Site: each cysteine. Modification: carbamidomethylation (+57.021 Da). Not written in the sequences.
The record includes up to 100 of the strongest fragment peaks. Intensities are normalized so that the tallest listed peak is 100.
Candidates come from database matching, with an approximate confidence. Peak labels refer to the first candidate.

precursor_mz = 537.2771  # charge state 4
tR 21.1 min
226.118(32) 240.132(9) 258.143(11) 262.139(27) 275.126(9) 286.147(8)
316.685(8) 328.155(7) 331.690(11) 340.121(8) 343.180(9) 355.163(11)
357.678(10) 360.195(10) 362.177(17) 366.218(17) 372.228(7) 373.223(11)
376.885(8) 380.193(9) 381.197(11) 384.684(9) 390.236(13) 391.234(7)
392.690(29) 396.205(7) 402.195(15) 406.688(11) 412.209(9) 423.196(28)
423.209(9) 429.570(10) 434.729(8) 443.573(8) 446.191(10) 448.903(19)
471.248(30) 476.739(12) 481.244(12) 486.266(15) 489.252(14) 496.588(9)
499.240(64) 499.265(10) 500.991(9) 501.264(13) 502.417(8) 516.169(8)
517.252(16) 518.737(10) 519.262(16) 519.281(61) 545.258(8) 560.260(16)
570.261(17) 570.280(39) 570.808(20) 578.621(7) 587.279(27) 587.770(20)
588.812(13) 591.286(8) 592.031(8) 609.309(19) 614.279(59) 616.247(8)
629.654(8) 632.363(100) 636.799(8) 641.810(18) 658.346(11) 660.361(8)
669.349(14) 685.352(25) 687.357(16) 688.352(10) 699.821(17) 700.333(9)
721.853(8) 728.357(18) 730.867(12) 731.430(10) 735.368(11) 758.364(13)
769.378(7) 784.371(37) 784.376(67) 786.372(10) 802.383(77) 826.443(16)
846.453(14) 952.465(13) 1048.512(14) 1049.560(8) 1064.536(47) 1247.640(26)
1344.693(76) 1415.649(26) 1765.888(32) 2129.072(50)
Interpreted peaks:
262.139 y2 +DK
390.236 y3 +K
519.281 y4 +E
632.363 y5 +L
316.685 y5^2
731.430 y6 +V
366.218 y6^2
846.453 y7 +D
481.244 y8^2 +D
1048.512 y9 +S
588.812 y10^2 +K
1247.640 y11 +A
1344.693 y12 +P
448.903 y12^3
952.465 y17^2
380.193 b3 +EIH
517.252 b4 +H
687.357 b6 +AV
802.383 b7 +D
1415.649 b13
372.228 y3-H2O
501.264 y4-H2O
721.853 y13-NH3^2
362.177 b3-H2O
499.240 b4-H2O
570.280 b5-H2O
669.349 b6-H2O
784.376 b7-H2O
392.690 b7-H2O^2
476.739 b9-H2O^2
641.810 b12-H2O^2
699.821 b13-NH3^2
240.132 int(EK-H2O)
258.143 int(EK)
275.126 int(HH)
402.195 int(AKSD)
423.196 int(HAVD)
446.191 int(KSDD)
614.279 int(PAKSDD)
Proposed sequence: EIHHAVDPAKSDDVLEKDK
Certainty: confident, 99%
Error: +4.2 ppm
Matched intensity: 55%
Bond coverage: 15 of 18
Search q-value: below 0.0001
From protein: Integral membrane protein (CCNA_00352, A0A0H3C4C4)
Precursor neutral mass: 2145.079 Da
Order taken from the database: E1-I2, A5-V6, D18-K19

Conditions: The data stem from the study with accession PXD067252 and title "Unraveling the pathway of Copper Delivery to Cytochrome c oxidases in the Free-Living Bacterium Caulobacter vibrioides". Organism(s): Caulobacter vibrioides NA1000. Sample conditions: strain: NA1000; material: whole cells. Enzyme: trypsin. Instrument | timsTOF Pro.